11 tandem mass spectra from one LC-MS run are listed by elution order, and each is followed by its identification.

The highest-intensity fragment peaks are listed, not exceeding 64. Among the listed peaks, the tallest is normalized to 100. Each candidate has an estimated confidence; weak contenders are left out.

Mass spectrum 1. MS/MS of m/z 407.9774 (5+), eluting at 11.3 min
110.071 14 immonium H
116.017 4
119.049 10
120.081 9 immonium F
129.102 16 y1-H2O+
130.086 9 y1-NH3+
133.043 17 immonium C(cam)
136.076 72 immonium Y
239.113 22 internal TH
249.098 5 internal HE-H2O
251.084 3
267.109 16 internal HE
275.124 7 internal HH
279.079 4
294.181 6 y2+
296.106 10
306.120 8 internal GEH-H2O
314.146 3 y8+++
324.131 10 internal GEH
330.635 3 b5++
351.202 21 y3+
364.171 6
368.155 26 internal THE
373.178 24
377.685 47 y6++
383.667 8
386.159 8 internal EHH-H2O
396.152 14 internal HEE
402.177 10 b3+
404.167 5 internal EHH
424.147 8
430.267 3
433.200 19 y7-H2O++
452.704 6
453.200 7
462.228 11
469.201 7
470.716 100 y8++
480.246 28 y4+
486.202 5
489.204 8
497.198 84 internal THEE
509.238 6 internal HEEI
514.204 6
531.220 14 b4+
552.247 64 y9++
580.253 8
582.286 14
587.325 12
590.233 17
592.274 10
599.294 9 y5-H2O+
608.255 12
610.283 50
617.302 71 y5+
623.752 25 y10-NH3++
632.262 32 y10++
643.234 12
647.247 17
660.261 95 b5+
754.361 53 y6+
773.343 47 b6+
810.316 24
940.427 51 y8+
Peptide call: YTHEEIC(+57.02)YGEHHEGFK
Posterior probability: 99%
Close rivals: none found
Modified residues: carbamidomethylation on C7
Molecular formula: C90H122N24O29S
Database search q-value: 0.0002
Neutral mass: 2034.851 Da
Order not fixed by the main ion series: Y1-H3, G9-E10, F15-K16

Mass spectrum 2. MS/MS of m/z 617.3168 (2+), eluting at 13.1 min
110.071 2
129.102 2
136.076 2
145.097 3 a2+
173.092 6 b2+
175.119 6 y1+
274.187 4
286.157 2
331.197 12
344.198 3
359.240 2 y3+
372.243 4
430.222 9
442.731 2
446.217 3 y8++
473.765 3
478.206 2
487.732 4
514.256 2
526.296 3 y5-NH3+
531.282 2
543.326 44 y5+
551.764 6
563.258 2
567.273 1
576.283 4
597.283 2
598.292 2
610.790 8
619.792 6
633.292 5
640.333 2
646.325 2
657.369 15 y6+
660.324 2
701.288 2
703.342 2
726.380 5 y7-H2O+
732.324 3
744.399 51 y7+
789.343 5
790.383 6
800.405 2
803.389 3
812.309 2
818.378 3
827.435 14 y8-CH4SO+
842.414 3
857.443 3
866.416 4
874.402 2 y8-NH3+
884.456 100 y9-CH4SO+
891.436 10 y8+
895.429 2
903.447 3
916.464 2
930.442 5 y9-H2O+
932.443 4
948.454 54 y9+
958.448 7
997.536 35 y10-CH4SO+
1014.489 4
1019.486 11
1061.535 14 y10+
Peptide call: TALGM(+15.99)SNPSALR
Posterior probability: 99%
Close rivals: none found
Modified residues: oxidation on M5
Molecular formula: C50H88N16O18S
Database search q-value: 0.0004
Neutral mass: 1232.619 Da
Order not fixed by the main ion series: T1-A2, P8-S9, A10-L11

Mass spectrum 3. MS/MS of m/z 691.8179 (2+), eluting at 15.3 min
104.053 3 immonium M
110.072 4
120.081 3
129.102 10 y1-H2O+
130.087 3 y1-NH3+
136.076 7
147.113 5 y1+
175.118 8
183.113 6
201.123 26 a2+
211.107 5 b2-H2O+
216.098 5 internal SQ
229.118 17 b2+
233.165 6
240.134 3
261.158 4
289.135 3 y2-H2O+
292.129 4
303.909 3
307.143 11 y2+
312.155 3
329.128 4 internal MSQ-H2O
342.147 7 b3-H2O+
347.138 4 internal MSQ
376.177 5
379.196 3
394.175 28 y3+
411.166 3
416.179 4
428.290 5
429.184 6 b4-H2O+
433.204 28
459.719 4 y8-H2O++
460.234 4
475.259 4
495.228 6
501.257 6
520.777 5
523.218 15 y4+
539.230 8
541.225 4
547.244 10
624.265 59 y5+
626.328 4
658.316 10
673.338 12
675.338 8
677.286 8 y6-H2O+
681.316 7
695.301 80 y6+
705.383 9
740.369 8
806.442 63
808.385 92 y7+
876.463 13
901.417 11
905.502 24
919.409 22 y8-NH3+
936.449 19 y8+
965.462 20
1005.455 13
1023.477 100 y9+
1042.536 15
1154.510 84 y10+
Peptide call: EVMSQLATESC(+57.02)K
Posterior probability: 99%
Close rivals: none found
Modified residues: carbamidomethylation on C11
Molecular formula: C55H95N15O22S2
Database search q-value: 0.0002
Neutral mass: 1381.621 Da
Order not fixed by the main ion series: E1-V2

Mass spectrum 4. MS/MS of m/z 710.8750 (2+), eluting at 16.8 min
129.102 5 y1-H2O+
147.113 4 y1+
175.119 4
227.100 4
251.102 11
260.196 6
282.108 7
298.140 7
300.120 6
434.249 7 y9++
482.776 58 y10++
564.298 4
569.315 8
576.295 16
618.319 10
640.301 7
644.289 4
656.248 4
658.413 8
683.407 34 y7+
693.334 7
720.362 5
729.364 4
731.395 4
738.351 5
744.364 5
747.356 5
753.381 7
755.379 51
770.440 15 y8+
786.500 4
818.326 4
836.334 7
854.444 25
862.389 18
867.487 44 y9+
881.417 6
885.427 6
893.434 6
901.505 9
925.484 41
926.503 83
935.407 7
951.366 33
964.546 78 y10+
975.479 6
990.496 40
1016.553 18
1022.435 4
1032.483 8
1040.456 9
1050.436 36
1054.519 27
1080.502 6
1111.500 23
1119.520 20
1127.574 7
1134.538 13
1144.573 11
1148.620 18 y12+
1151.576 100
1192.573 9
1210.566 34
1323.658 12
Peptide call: GNTPSPPSPPALASK
Posterior probability: 90%
Close rivals: none found
Modified residues: none
Molecular formula: C62H101N17O21
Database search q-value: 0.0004
Neutral mass: 1419.735 Da
Order not fixed by the main ion series: G1-T3, P4-S5, P9-S14

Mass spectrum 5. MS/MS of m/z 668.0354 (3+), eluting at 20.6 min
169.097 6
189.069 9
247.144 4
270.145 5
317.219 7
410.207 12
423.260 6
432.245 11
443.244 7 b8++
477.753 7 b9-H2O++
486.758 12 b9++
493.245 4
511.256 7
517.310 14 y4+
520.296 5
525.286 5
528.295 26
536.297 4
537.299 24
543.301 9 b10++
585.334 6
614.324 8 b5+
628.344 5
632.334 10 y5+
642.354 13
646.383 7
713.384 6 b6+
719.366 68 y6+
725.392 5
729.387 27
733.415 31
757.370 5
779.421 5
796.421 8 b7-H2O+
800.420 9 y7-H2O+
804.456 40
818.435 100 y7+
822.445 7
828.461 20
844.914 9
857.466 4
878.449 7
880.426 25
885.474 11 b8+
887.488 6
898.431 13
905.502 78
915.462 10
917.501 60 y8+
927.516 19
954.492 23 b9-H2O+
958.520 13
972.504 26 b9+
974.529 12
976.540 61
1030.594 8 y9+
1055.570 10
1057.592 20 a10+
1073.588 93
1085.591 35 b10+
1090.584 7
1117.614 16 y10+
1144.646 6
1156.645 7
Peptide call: VKRDDVTASLVVSDQTLR
Posterior probability: 99%
Close rivals: none found
Modified residues: none
Molecular formula: C84H148N26O30
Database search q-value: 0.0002
Neutral mass: 2001.084 Da
Order not fixed by the main ion series: V1-D5, T7-A8, Q15-R18

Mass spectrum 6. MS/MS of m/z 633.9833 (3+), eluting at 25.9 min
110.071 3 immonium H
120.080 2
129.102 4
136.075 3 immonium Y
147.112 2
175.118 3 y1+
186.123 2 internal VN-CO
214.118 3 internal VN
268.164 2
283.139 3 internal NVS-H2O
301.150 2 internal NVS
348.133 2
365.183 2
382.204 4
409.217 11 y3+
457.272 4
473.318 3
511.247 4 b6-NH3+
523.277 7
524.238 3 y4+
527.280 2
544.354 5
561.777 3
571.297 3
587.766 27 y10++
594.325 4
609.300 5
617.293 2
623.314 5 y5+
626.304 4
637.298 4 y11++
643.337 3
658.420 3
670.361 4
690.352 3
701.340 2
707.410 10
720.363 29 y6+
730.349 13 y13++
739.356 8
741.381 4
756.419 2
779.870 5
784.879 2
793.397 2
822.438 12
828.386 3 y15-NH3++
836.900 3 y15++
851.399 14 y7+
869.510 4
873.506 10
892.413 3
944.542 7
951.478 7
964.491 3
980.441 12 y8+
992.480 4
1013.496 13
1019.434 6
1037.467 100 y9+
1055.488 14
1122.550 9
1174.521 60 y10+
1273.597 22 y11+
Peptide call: AGVNVSVVHGEMPVDAYR
Posterior probability: 99%
Close rivals: none found
Modified residues: none
Molecular formula: C82H130N24O26S
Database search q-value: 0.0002
Neutral mass: 1898.928 Da
Order not fixed by the main ion series: A1-V3, N4-V5, S6-V7, A16-Y17

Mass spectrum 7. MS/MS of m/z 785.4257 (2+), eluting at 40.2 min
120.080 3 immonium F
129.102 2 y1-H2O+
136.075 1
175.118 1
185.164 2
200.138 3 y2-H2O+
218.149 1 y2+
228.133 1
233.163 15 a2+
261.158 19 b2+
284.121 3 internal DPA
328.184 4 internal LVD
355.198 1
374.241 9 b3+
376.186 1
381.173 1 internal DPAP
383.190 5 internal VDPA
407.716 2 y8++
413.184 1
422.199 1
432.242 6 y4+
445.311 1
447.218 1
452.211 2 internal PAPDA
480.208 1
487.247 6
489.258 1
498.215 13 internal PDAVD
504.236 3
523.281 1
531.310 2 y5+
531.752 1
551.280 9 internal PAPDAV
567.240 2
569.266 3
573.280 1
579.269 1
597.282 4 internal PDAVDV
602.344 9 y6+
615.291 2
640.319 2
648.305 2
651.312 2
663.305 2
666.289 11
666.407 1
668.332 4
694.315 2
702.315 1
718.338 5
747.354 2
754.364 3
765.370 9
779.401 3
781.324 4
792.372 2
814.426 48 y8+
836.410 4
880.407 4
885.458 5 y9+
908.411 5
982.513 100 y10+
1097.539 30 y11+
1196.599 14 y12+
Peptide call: FILVDPAPDAVDVAK
Posterior probability: 99%
Close rivals: none found
Modified residues: none
Molecular formula: C73H116N16O22
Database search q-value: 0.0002
Neutral mass: 1568.837 Da
Order not fixed by the main ion series: F1-I2, P8-D9, D12-V13, A14-K15

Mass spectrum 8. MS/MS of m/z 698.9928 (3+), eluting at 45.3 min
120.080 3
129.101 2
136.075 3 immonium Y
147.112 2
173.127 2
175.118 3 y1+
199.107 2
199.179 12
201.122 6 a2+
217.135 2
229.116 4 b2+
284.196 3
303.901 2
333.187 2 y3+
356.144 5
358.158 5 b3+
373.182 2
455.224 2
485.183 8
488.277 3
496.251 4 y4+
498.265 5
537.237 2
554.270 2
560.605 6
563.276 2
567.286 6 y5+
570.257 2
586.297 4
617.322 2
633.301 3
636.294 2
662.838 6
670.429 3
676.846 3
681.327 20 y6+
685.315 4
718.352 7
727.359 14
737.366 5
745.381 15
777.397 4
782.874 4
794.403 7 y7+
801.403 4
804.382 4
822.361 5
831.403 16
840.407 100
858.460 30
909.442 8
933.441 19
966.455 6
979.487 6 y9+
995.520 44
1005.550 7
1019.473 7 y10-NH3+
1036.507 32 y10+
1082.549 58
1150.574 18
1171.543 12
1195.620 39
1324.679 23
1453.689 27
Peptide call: DLEVEVENMGGQLNAYTGR
Posterior probability: 99%
Close rivals: none found
Modified residues: none
Molecular formula: C87H139N25O33S
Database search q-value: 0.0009
Neutral mass: 2093.957 Da
Order not fixed by the main ion series: D1-L2, V4-M9, G11-Q12, T17-G18

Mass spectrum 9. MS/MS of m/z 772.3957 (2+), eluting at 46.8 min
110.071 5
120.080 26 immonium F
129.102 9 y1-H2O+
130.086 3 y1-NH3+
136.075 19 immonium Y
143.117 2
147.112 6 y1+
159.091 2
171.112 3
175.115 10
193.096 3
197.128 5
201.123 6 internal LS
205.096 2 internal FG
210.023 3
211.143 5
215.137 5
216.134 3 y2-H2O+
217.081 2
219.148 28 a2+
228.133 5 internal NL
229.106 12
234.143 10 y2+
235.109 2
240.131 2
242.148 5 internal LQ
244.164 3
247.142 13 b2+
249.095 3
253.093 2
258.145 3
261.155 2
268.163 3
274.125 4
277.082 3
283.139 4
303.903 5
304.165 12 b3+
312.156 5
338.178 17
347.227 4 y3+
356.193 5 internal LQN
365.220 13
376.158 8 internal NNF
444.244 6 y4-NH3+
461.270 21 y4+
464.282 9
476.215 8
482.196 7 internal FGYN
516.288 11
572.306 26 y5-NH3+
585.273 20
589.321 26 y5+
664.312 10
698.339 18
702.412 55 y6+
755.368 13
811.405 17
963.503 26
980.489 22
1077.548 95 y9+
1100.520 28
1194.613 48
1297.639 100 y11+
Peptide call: VFGYNNFLQNLSK
Posterior probability: 99%
Close rivals: none found
Modified residues: none
Molecular formula: C72H106N18O20
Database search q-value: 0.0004
Neutral mass: 1542.777 Da
Order not fixed by the main ion series: V1-F2, N5-F7

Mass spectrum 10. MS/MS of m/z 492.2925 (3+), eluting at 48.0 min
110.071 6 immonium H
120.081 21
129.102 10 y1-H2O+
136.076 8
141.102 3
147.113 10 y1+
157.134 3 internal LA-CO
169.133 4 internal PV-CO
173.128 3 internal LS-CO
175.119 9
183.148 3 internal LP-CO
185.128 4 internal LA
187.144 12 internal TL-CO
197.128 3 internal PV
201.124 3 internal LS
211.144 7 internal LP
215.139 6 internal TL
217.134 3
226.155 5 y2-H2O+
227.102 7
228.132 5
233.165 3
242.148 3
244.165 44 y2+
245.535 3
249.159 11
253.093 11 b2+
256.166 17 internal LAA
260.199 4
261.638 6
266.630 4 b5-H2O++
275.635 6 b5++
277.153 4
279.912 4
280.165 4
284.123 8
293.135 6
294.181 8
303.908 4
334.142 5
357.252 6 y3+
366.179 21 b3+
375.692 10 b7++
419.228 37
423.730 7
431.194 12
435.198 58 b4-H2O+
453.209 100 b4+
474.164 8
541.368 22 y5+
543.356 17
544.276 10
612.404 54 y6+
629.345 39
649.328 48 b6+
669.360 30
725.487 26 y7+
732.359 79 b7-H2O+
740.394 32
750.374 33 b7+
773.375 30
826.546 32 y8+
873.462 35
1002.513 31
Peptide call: HDLSPVTLAALLPK
Posterior probability: 99%
Close rivals: none found
Modified residues: none
Molecular formula: C68H115N17O19
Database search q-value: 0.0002
Neutral mass: 1473.856 Da
Order not fixed by the main ion series: H1-D2, A10-L11

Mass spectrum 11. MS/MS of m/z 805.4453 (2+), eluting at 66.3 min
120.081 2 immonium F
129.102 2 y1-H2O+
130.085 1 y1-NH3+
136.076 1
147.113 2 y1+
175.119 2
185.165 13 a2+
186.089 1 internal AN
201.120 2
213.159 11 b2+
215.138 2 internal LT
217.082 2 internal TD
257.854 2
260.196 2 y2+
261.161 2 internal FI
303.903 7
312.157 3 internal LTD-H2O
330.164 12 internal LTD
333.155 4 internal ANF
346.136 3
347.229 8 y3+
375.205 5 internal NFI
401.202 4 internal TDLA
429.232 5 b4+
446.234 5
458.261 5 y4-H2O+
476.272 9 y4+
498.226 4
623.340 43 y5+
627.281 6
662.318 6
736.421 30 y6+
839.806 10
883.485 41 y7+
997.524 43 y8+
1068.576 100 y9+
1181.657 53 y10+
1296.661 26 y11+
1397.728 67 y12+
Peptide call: VLTDLANFIFESLK
Posterior probability: 99%
Close rivals: none found
Modified residues: none
Molecular formula: C76H120N16O22
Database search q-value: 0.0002
Neutral mass: 1608.876 Da
Order not fixed by the main ion series: V1-L2

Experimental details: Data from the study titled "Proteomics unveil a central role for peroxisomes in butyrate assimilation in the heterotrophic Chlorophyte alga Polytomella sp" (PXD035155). Species: Polytomella sp. SAG 198.80. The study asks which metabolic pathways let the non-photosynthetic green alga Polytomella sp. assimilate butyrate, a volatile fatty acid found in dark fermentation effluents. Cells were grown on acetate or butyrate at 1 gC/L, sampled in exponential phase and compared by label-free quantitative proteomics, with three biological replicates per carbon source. Conditions of this sample: strain: SAG 198.80; material: cells; medium: HAP medium with acetate (1 gC/L); time: exponential growth phase. The protease used was trypsin. Acquisition instrument: Q Exactive HF.